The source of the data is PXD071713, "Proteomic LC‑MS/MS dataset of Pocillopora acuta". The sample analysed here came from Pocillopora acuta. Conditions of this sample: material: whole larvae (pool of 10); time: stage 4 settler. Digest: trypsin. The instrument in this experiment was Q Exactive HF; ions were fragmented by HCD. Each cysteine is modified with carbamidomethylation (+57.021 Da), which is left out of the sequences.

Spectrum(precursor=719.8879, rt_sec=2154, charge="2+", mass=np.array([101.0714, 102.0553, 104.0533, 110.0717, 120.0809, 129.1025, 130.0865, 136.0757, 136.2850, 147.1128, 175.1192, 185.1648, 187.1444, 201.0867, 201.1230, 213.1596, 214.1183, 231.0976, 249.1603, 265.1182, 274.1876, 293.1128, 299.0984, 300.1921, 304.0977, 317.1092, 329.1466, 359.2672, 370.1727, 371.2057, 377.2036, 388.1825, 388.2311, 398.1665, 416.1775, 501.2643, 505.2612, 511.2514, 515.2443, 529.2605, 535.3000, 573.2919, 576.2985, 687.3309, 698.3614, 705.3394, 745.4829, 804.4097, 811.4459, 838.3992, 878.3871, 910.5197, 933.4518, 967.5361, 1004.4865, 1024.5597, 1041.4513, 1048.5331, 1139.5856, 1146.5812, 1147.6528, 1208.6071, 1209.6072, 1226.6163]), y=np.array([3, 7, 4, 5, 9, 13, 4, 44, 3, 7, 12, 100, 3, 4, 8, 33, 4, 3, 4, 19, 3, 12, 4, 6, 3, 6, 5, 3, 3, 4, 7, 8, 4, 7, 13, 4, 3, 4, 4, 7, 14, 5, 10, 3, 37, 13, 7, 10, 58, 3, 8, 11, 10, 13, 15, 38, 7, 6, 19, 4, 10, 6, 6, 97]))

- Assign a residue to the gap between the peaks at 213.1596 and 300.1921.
  That is a gap of 87.0325, so it matches serine (S) (residue mass 87.0320).

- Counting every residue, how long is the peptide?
  13 amino acid residues.

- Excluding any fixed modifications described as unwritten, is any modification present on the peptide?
  No, nothing to report.

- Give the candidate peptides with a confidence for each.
  VISDGGVIYFNVR
How sure: 0.99

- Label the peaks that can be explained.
  175.1192 (y1); 274.1876 (y2); 388.2311 (y3); 535.3000 (y4); 698.3614 (y5); 811.4459 (y6); 910.5197 (y7); 967.5361 (y8); 1024.5597 (y9); 1139.5856 (y10); 1226.6163 (y11); 213.1596 (b2); 300.1921 (b3); 529.2605 (b6); 371.2057 (y3-NH3); 1208.6071 (y11-H2O); 511.2514 (b6-H2O); 185.1648 (a2); 501.2643 (a6); 201.1230 (int. IS); 214.1183 (int. NV); 317.1092 (int. SDGG); 329.1466 (int. DGGV); 120.0809 (immonium F); 136.0757 (immonium Y); 1209.6072 (y11-H2O isotope)

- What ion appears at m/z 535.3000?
  The ion y4 accounts for m/z 535.3000: the last 4 residues (FNVR), charge 1+.